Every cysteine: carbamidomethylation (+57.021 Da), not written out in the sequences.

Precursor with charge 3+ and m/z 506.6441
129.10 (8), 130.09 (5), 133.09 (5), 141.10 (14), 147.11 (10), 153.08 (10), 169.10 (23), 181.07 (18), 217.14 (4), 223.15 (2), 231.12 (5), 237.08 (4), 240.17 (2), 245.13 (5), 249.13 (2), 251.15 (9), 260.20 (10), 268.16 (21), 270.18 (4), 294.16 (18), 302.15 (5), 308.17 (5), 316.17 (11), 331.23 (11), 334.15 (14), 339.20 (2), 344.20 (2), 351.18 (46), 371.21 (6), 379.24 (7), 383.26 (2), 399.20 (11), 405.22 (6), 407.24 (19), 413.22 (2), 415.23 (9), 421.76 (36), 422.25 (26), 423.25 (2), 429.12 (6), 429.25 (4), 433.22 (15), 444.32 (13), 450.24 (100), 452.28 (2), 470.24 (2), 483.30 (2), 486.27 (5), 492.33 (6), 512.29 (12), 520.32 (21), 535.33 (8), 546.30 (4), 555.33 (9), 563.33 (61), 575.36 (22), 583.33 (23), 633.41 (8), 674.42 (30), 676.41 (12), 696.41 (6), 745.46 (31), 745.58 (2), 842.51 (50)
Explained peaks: 129.10 y1-H2O | 130.09 y1-NH3 | 141.10 int PA-CO | 147.11 y1 | 153.08 a1 | 169.10 int PA | 181.07 b1 | 217.14 int ML-CO | 231.12 int VM | 245.13 int ML | 260.20 y2 | 268.16 int PAV | 270.18 int LGV | 294.16 b2 | 302.15 int AVM | 316.17 int MLA | 331.23 y3 | 344.20 int VML | 351.18 b3 | 383.26 int LGVI | 399.20 int PAVM | 415.23 int AVML | 421.76 y8(2+) | 429.25 int MLAL | 444.32 y4 | 450.24 b4 | 512.29 int PAVML | 535.33 a5 | 563.33 b5 | 575.36 y5 | 583.33 int PAVMLA | 674.42 y6 | 676.41 b6 | 745.46 y7 | 842.51 y8
Proposed sequence: [+43.0058]-HLGVILPAVMLALK
Reliability: 99%
Modifications: carbamylation on the N-terminus
Protein match: Stalled ribosome sensor GCN1 (GCN1, Q92616)
Protein's organism: Homo sapiens
Order taken from the database: none

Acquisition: In terms of species, the sample is from Homo sapiens. Sample details: run type: fraction series; strain: HEK293; material: cells; dose: 1 mg peptide; fraction: 06. The sample was digested using trypsin. The spectra were recorded with HCD fragmentation.